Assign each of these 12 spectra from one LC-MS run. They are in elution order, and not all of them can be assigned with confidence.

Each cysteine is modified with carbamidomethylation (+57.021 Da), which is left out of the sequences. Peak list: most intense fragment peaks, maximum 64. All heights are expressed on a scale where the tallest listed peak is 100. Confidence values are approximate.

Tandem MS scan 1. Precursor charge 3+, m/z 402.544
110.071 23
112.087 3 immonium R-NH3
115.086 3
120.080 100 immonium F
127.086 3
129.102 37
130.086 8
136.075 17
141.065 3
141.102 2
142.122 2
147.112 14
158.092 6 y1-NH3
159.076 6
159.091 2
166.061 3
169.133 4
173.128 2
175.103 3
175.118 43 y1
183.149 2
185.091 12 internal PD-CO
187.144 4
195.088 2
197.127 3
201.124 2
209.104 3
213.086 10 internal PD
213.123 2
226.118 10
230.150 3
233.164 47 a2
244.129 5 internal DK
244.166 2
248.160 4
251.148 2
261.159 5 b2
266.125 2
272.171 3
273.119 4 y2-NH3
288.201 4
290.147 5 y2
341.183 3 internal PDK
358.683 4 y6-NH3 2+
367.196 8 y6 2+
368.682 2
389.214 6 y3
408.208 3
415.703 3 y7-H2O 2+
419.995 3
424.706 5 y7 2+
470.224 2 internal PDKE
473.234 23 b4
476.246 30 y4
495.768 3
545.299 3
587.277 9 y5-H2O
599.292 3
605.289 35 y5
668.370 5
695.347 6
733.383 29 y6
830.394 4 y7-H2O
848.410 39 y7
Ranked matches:
1. FLPDKESVDR (0.99)
Mods: none
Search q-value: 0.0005
Precursor neutral mass: 1204.610 Da
Residues the ladder does not order: F1-L2

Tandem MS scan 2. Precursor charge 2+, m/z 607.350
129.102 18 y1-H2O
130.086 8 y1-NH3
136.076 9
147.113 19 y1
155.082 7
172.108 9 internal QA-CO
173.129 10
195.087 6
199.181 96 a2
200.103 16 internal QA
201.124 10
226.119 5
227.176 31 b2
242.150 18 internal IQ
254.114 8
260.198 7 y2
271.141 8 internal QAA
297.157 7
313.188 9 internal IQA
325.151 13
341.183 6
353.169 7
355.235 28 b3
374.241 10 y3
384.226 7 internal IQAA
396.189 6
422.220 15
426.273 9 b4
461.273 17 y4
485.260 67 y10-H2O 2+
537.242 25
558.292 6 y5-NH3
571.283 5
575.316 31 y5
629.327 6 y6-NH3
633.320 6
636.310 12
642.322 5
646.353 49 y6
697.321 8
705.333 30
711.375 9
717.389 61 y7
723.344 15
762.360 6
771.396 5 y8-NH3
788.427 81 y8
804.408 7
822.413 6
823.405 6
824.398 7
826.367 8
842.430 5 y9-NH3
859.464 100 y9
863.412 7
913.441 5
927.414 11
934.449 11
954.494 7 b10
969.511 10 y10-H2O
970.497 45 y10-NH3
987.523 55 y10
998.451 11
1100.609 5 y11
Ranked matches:
1. LIQAAAANSNLK (0.99)
Mods: none
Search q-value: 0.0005
Precursor neutral mass: 1212.685 Da
Residues the ladder does not order: none

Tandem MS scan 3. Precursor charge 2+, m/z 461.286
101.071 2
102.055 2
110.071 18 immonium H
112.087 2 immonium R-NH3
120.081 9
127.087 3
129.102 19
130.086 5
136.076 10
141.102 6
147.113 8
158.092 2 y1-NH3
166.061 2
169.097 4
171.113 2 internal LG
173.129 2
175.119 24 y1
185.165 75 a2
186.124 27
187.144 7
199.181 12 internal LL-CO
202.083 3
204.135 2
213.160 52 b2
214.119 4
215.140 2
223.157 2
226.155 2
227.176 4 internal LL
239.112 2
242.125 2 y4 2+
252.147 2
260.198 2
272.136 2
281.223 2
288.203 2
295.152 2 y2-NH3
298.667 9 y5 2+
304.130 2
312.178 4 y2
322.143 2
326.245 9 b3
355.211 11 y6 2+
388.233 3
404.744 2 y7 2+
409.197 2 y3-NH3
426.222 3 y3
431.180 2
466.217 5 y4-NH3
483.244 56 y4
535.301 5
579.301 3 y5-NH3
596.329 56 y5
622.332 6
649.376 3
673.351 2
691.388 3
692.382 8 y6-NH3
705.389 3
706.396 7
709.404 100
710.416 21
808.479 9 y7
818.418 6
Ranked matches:
1. LVLLGNHR (0.99)
Mods: none
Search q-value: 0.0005
Precursor neutral mass: 920.557 Da
Residues the ladder does not order: none

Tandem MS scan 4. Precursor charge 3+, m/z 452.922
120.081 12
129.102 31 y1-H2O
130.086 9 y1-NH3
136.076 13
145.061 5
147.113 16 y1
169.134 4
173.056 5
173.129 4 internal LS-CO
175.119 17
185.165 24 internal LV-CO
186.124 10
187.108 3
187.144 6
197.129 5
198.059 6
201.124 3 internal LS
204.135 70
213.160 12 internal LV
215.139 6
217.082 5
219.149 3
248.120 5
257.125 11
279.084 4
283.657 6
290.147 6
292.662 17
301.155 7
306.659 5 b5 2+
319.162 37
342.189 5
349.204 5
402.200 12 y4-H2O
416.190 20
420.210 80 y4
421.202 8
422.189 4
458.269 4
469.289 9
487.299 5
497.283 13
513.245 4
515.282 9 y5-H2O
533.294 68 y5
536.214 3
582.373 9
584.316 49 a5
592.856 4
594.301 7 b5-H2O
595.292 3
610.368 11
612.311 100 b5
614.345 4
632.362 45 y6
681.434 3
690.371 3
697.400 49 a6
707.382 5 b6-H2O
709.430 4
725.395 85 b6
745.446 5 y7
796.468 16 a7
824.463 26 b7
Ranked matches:
1. KDPDRLVLSADK (0.75)
2. KDPRDLVLSADK (0.15)
Two adjacent residues could be the other way round.
Precursor neutral mass: 1355.744 Da

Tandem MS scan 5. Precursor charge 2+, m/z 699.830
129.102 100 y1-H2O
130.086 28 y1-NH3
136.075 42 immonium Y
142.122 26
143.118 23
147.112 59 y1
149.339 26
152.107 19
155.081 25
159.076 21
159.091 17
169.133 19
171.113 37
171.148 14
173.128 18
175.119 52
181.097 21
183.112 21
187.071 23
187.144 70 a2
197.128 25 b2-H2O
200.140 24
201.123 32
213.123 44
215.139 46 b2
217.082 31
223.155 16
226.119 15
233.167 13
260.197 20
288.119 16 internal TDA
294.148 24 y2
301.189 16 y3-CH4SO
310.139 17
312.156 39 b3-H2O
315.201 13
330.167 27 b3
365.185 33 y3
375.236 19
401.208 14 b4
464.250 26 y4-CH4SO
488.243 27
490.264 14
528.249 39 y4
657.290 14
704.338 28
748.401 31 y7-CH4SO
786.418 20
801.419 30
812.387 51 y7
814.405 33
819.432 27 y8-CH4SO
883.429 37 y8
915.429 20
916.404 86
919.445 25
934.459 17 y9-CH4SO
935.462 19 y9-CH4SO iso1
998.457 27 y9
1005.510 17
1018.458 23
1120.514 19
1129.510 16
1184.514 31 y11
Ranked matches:
1. LTDADAGNLYAM(ox)K (0.99)
Mods: oxidation on M12
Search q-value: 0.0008
Precursor neutral mass: 1397.645 Da
Residues the ladder does not order: L1-T2, G7-L9

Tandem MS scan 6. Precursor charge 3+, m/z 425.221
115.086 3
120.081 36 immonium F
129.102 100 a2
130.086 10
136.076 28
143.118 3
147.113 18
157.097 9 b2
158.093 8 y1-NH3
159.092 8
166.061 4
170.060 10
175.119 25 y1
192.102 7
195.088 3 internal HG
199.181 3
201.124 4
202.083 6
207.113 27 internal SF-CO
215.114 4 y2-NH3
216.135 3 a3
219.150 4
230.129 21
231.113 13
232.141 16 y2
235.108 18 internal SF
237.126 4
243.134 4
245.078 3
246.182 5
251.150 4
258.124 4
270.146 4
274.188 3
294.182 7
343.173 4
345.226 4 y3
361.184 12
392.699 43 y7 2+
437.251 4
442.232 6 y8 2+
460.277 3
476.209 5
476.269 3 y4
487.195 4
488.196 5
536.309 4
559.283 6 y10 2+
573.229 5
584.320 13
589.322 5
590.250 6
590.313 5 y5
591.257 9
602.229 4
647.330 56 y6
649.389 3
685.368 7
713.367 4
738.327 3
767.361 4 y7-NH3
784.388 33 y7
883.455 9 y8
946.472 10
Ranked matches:
1. GVSFVHGNMLGR (0.99)
Mods: none
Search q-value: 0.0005
Precursor neutral mass: 1272.641 Da
Residues the ladder does not order: G1-V2, S3-F4

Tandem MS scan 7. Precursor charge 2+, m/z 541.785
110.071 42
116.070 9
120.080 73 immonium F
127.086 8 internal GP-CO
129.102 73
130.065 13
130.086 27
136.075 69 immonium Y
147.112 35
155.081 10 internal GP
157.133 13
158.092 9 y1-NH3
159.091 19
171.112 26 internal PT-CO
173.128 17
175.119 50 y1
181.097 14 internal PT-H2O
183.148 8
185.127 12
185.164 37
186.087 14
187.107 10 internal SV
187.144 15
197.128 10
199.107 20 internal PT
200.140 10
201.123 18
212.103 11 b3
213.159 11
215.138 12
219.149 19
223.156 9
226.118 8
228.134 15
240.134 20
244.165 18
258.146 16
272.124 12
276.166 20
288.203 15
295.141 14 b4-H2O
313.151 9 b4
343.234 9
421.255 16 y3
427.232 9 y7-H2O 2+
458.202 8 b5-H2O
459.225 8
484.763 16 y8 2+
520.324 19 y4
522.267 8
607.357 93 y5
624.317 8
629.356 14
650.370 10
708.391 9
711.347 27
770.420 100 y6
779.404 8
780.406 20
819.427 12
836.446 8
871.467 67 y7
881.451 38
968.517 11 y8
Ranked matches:
1. GGPTYSVFVR (0.99)
Mods: none
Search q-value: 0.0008
Precursor neutral mass: 1081.555 Da
Residues the ladder does not order: F8-V9

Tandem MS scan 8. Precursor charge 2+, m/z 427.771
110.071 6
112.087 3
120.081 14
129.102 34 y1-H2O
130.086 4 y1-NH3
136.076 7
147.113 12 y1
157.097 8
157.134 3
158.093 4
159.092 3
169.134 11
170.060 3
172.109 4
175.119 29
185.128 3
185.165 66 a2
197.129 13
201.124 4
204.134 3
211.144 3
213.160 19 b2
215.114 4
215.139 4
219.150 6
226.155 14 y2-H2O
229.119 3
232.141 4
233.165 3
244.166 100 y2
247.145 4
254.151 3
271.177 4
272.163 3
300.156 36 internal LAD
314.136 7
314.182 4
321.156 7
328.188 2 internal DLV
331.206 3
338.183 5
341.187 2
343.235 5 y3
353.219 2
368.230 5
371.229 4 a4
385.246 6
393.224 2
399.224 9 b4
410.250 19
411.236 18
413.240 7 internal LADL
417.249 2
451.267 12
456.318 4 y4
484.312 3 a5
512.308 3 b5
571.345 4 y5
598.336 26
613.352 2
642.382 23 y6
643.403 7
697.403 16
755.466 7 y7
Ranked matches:
1. VLADLVPK (0.99)
Mods: none
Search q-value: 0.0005
Precursor neutral mass: 853.527 Da
Residues the ladder does not order: none

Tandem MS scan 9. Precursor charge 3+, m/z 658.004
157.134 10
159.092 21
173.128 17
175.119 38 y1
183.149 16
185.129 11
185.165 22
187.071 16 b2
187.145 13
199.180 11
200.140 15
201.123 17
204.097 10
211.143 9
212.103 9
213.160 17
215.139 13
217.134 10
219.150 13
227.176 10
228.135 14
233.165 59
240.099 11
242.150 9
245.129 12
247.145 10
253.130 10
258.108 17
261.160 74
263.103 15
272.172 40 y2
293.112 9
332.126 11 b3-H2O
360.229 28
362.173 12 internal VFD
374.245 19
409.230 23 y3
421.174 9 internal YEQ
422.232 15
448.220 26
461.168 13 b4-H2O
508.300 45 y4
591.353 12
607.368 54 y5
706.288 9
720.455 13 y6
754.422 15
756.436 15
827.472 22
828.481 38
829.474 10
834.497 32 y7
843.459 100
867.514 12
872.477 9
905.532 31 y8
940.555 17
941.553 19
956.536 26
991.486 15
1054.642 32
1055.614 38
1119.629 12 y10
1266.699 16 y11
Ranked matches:
1. EGYEQVFDVANIVVHPR (0.99)
Mods: none
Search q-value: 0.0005
Precursor neutral mass: 1970.990 Da
Residues the ladder does not order: E1-G2, Y3-V6, D8-V9

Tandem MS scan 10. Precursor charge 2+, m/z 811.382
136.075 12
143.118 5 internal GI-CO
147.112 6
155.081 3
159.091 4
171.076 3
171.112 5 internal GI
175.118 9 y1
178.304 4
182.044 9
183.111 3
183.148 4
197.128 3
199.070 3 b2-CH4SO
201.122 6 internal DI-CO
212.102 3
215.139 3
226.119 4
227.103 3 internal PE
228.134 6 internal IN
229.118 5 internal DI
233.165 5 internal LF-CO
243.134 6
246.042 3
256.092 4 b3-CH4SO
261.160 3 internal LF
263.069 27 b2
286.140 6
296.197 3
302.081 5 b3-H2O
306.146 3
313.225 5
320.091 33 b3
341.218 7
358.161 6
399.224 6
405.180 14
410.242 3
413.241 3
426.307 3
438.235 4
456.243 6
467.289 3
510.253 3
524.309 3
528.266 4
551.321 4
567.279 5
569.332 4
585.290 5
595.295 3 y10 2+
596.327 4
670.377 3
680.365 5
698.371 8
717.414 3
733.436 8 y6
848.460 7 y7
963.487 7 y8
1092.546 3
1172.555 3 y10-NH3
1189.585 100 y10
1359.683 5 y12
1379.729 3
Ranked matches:
1. DM(ox)GIPEDDINALFR (0.99)
Mods: oxidation on M2
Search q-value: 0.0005
Precursor neutral mass: 1620.749 Da
Residues the ladder does not order: D1-M2, P5-E6, I9-F13

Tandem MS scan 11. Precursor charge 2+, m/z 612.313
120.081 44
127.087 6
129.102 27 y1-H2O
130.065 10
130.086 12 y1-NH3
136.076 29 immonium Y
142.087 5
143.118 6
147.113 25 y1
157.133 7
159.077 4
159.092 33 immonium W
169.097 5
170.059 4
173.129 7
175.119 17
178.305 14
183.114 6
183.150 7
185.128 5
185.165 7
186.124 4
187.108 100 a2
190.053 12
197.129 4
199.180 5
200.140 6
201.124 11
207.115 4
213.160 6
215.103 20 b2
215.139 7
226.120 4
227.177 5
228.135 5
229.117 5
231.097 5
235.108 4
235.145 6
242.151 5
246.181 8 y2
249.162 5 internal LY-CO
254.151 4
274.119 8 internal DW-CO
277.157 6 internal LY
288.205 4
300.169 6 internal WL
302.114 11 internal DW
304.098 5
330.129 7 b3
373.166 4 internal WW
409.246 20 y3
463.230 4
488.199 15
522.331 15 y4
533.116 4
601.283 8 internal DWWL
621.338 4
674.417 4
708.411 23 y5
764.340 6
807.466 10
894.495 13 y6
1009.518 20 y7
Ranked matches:
1. DVDWWLYVK (0.90)
Mods: none
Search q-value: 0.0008
Precursor neutral mass: 1222.611 Da
Residues the ladder does not order: D1-V2

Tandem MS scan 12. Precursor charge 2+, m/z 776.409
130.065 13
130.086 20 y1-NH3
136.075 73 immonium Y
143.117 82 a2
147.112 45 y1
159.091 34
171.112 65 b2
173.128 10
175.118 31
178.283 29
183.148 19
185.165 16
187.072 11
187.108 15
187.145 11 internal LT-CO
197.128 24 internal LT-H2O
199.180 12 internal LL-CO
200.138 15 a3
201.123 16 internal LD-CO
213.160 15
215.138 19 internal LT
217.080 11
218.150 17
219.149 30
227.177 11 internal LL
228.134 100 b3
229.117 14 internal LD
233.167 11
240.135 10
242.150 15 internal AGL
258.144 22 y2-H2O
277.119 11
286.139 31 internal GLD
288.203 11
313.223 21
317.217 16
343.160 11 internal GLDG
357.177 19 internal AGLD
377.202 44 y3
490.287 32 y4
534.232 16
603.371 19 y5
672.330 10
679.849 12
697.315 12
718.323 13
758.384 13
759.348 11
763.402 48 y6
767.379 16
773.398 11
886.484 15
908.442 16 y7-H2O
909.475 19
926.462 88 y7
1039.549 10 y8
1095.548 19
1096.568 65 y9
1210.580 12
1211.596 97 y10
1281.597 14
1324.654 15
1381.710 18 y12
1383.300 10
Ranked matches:
1. VAGLDGLYCLLTEK (0.99)
Mods: only the fixed ones
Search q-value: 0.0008
Precursor neutral mass: 1550.803 Da
Residues the ladder does not order: V1-A2, T12-E13

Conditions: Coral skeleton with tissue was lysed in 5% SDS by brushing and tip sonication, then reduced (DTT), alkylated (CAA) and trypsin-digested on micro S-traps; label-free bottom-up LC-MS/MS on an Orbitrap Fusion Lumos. Sample details: organism: Meandrina meandrites; material: coral nubbin (tissue with skeleton). Protein cleavage by trypsin. The mass spectrometer was Orbitrap Fusion Lumos.